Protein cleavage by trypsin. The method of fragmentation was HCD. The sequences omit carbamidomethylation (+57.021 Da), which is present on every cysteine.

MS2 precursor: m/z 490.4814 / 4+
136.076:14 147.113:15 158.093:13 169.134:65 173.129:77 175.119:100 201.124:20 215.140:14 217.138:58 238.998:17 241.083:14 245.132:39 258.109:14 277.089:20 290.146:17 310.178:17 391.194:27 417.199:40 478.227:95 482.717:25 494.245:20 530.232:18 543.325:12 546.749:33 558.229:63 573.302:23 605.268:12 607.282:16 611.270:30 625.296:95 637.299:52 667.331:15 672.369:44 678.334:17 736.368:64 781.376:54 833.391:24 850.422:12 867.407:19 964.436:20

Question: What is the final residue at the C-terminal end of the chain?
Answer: Arginine, symbol R.

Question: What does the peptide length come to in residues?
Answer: The peptide is 16 residues long.

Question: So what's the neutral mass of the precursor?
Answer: 1957.896 Da, calculated as (m/z − 1.00728) × 4.

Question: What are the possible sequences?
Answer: LEHHSTQMQELFSSER 99%

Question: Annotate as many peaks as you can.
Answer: [(175.119, "y1"), (478.227, "y4"), (625.296, "y5"), (417.199, "b7++"), (546.749, "b9++"), (611.270, "b10++"), (391.194, "y3"), (482.717, "b8++"), (833.391, "b7"), (964.436, "b8"), (607.282, "y5-H2O"), (258.109, "internal-QE"), (215.140, "a2"), (158.093, "y1-NH3")]

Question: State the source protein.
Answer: Kinesin-like protein KIF15 (KIF15, Q9NS87), residues 750 to 765.

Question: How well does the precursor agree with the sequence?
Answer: Compared with the calculated m/z (490.4811), the error amounts to +0.6 ppm.